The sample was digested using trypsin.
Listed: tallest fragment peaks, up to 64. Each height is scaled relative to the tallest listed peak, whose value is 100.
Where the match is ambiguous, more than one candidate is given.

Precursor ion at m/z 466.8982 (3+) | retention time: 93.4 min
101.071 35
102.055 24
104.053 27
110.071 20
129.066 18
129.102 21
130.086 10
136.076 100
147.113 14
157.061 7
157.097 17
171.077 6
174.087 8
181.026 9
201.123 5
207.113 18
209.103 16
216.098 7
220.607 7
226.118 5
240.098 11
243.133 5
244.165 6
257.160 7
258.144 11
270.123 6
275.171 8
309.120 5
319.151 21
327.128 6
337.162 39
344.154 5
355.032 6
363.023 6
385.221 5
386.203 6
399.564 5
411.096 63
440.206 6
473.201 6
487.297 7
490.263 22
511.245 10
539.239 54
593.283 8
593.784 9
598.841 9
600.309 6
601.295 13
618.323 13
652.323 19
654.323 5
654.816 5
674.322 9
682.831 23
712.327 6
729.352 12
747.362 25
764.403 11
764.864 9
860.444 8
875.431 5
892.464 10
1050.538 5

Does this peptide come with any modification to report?
None to report.

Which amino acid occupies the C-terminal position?
Lysine, symbol K.

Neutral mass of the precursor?
The value is 1397.673 Da, the product of (m/z − 1.00728) and 3.

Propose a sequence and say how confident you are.
HAQMALEQSQQK (99%)

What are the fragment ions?
101.07 imm(Q), 102.06 imm(E), 104.05 imm(M), 110.07 imm(H), 129.10 y1-H2O, 130.09 y1-NH3, 147.11 y1, 209.10 b2, 257.16 y2-H2O, 258.14 y2-NH3, 270.12 b5²⁺, 275.17 y2, 319.15 b3-H2O, 337.16 b3, 344.15 int(QSQ), 385.22 y3-H2O, 386.20 y3-NH3, 473.20 int(EQSQ), 490.26 y4, 511.25 a5, 539.24 b5, 600.31 y5-H2O, 601.30 y5-NH3, 618.32 y5, 652.32 b6, 729.35 y6-H2O, 747.36 y6, 860.44 y7

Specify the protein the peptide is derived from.
Uncharacterized protein (BB451_07190, A0AB73RHY1, Helicobacter pylori), residues 87 to 98; it is shared, with other genes numbering 3.

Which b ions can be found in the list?
b2, b3, b5 and b6.

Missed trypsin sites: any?
Zero.

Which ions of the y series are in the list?
y1, y2, y4, y5, y6 and y7.